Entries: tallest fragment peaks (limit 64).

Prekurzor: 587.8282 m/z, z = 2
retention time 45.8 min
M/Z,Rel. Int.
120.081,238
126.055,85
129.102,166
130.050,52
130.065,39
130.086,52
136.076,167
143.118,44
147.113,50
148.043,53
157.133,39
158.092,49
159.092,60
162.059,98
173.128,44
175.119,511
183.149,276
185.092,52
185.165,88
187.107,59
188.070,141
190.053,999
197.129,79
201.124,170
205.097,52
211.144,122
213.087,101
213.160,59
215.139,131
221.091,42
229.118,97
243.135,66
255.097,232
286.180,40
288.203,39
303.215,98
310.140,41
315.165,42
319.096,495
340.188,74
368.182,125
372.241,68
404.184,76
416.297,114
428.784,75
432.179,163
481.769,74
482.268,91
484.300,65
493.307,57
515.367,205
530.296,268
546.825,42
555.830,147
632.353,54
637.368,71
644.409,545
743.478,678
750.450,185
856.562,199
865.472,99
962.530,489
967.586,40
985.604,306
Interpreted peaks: y1 +R = 175.119 | y2 +K = 303.215 | y3 +L = 416.297 | y4 +V = 515.367 | y5 +E = 644.409 | y6 +V = 743.478 | y6^2 = 372.241 | y7 +L = 856.562 | y7^2 = 428.784 | y8 +E = 985.604 | y8^2 = 493.307 | b1 +[+42.0106]-M[+15.9949] = 190.053 | b2 +E = 319.096 | b3 +L = 432.179 | y1-17 = 158.092 | y8-18 = 967.586 | y8-18^2 = 484.300 | b2-64 = 255.097 | b3-64 = 368.182 | a1 = 162.059 | a3 = 404.184 | p-64^2 = 555.830 | int(LV-28) = 185.165 | int(VE-28) = 201.124 | int(LV) = 213.160 | int(EL-28) = 215.139 | int(VE) = 229.118 | int(EL) = 243.135
Proposed sequence: [+42.0106]-M[+15.9949]ELVEVLKR
Probability: 99%
Next best: none in contention
Formula: C51H91N13O16S | Share of listed intensity explained: 62% | Protein: NADH dehydrogenase [ubiquinone] 1 alpha subcomplex subunit 12 (Ndufa12, Q7TMF3) | Residues: 1-9 | Species: Mus musculus | Measured neutral mass: 1173.642 Da | Order taken from the database: none

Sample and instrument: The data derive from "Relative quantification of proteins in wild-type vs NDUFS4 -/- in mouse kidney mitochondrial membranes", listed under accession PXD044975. Sample: Mus musculus. Recorded for this sample: material: kidney mitochondrial membranes; genotype: wild type; health: healthy; time: age 4-5 weeks. Cleaved with trypsin. The spectra come from Q Exactive HF, and fragmentation was by HCD.